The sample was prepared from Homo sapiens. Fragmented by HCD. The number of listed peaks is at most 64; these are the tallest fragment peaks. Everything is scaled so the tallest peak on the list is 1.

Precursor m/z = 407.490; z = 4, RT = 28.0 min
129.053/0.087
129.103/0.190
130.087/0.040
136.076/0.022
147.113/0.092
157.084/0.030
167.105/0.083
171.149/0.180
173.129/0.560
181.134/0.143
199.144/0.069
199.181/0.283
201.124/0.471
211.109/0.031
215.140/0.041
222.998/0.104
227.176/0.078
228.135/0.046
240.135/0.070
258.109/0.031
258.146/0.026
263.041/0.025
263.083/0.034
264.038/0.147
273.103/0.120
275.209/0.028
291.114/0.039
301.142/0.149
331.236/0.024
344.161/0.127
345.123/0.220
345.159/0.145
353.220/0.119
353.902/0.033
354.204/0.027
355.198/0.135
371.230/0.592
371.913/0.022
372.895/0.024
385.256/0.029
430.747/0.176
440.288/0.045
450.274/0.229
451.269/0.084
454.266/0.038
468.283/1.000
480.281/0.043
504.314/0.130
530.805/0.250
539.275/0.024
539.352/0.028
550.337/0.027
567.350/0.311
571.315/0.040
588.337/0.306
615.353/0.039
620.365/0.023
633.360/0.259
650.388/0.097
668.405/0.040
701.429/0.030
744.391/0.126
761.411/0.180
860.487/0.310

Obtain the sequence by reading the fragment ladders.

Charge 4+ and m/z 407.490 put the neutral mass of the precursor at 1625.931 Da.

With water plus a proton (19.018) as the starting point, the y ladder from the C-terminus reads:
y1 147.113: +128.095 = K
y2 275.209: +128.096 = K
y4 504.314: +229.105 = a gap, perhaps Q + T
y5 633.360: +129.046 = E
y6 761.411: +128.051 = Q
y7 860.487: +99.076 = V
What remains between the final y ion and the whole peptide (MH+)? 766.45 = an unread stretch

b fragments, read from the N-terminus, starting with one proton (1.007):
b2 258.146: +257.139 = a gap, perhaps E + K, or R + T
b3 371.230: +113.084 = L/I
b4 468.283: +97.053 = P
b5 567.350: +99.067 = V
b6 668.405: +101.055 = T

Across the two ladders, b 668.405 to the complement of y 860.487: 99.05 = V

That gives [257.139]LPVTVVQE[229.105]KK; these steps do not settle the rest. Leu and Ile weigh the same, so both are written L.

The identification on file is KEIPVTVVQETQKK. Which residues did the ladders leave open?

257.139 Da is KE, whose residues add up to 257.138.
229.105 Da is TQ, whose residues add up to 229.106.
Its calculated mass is 1625.935 Da, and the precursor gives 1625.931.

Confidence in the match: probable, 90%
Fragment matches: {"129.103": "y1-H2O", "130.087": "y1-NH3", "147.113": "y1", "171.149": "int(VV-CO)", "173.129": "int(VT-CO)", "199.144": "int(VV)", "201.124": "int(VT)", "228.135": "int(VQ)", "240.135": "b2-H2O", "258.109": "int(QE)", "258.146": "b2", "275.209": "y2", "353.220": "b3-H2O", "354.204": "y9+++", "371.230": "b3", "385.256": "y3-H2O", "430.747": "y7++", "440.288": "a4", "450.274": "b4-H2O", "468.283": "b4", "480.281": "y8++", "504.314": "y4", "530.805": "y9++", "567.350": "b5", "615.353": "y5-H2O", "633.360": "y5", "650.388": "b6-H2O", "668.405": "b6", "744.391": "y6-NH3", "761.411": "y6", "860.487": "y7"}